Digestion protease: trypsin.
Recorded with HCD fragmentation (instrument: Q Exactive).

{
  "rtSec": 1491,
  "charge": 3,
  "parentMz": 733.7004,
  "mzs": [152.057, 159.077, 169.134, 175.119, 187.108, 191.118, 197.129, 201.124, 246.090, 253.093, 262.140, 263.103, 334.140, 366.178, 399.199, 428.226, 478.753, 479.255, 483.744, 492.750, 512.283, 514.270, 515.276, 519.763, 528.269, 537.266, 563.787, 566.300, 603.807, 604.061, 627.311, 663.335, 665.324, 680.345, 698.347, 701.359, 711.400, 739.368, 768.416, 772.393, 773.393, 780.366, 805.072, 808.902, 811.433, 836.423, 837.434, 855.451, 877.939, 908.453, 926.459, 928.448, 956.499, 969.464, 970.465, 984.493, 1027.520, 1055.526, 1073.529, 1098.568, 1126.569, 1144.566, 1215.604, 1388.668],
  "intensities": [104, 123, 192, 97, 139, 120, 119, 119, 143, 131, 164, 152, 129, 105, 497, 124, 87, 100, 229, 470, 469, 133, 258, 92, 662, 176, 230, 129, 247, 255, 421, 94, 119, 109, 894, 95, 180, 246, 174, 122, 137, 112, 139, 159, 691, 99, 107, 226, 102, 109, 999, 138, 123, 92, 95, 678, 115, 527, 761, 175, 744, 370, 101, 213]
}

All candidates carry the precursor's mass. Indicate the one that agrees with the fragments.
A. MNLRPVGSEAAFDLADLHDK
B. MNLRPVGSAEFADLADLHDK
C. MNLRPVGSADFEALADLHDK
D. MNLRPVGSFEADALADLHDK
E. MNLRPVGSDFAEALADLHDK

Option: A; peptide: MNLRPVGSEAAFDLADLHDK. Per candidate, the matched b and y ions number 24 for A, 18 for B, 14 for C, 14 for D and 15 for E.

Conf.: confident, 99%
Fragment matches: 262.140 -> y2; 399.199 -> y3; 512.283 -> y4; 627.311 -> y5; 698.347 -> y6; 811.433 -> y7; 926.459 -> y8; 1073.529 -> y9; 537.266 -> y9++; 1144.566 -> y10; 1215.604 -> y11; 246.090 -> b2; 515.276 -> b4; 711.400 -> b6; 768.416 -> b7; 855.451 -> b8; 428.226 -> b8++; 984.493 -> b9; 492.750 -> b9++; 1055.526 -> b10; 528.269 -> b10++; 1126.569 -> b11; 563.787 -> b11++; 1388.668 -> b13; 908.453 -> y8-H2O; 837.434 -> b8-H2O; 483.744 -> b9-H2O++; 956.499 -> a9; 1098.568 -> a11; 169.134 -> internal PV-CO; 197.129 -> internal PV; 253.093 -> internal HD; 263.103 -> internal FD; 334.140 -> internal AFD; 366.178 -> internal DLH